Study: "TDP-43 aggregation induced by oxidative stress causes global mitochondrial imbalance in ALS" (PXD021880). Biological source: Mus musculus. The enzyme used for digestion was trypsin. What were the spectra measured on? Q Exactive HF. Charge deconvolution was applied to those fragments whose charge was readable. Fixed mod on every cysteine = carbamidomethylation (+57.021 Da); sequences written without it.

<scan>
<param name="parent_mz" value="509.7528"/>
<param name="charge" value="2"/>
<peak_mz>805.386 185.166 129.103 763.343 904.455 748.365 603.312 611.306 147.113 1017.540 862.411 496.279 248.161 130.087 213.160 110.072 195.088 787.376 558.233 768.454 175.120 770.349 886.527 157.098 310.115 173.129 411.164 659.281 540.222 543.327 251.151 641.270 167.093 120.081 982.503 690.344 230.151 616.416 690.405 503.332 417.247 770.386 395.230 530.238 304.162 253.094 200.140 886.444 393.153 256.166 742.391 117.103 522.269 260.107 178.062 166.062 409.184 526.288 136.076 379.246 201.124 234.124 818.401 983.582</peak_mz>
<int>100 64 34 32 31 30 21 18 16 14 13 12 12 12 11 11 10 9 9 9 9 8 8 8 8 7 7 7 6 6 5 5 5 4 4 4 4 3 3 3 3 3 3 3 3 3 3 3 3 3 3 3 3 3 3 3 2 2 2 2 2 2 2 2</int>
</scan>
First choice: GVVCGEIER
How sure: confident, 99%
Calculated mass: 1017.4913 Da
Mass error: -0.3 ppm
Share of listed intensity explained: 19%
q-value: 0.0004
From protein: CCAAT/enhancer-binding protein zeta (Cebpz, P53569)
Protein positions: 418-426
Organism: Mus musculus
Precursor neutral mass: 1017.491 Da
Identified fragments:
ion	m/z
a2	129.103
b2	157.098
y1	175.120
b3	256.166
y2	304.162
y3	417.247
y5	603.312
y6	763.343
y7	862.411